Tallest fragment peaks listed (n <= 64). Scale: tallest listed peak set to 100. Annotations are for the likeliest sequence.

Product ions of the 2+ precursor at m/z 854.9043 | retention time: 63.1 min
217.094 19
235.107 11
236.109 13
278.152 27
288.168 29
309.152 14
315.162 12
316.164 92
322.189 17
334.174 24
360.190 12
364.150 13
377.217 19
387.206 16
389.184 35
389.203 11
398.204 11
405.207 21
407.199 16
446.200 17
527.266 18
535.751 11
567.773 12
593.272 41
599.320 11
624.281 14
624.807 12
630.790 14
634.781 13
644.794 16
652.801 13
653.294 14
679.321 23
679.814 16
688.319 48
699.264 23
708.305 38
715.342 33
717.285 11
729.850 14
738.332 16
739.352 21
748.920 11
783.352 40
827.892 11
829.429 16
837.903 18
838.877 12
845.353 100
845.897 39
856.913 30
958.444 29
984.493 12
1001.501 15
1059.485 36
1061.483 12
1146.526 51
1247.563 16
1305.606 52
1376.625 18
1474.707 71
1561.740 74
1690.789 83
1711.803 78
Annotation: y2 (278.152); y3 (407.199); y4 (593.272); y5 (708.305); y6 (845.353); y7 (958.444); y8 (1059.485); y9 (1146.526); y10 (1247.563); y10^2 (624.281); y11^2 (652.801); y12^2 (688.319); y13 (1474.707); y14 (1561.740); b2 (235.107); b3 (334.174); b4 (405.207); b10 (1001.501); y3-H2O (389.184); y12-H2O^2 (679.321); y12-NH3^2 (679.814); b2-H2O (217.094); b3-H2O (316.164); b4-H2O (387.206); a4 (377.217); p-H2O^2 (845.897)
Possible peptides:
- FSVAGTSTLHDWEMK (0.99)
Modifications: none; Chemical formula: C76H113N19O24S; Cleavages seen: 13 of 14; Organism: Flavobacterium johnsoniae; Precursor neutral mass: 1707.794 Da; Cleavage: one end was not made by the enzyme

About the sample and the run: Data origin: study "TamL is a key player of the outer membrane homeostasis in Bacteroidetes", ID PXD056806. Sample species: Flavobacterium johnsoniae. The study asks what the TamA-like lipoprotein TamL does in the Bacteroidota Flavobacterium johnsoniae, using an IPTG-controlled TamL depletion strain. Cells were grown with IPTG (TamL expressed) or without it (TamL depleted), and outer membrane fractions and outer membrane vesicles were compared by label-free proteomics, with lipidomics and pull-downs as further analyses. Experimental condition: medium: CYE medium. Enzymatic digestion was performed using trypsin. Recorded on timsTOF Pro.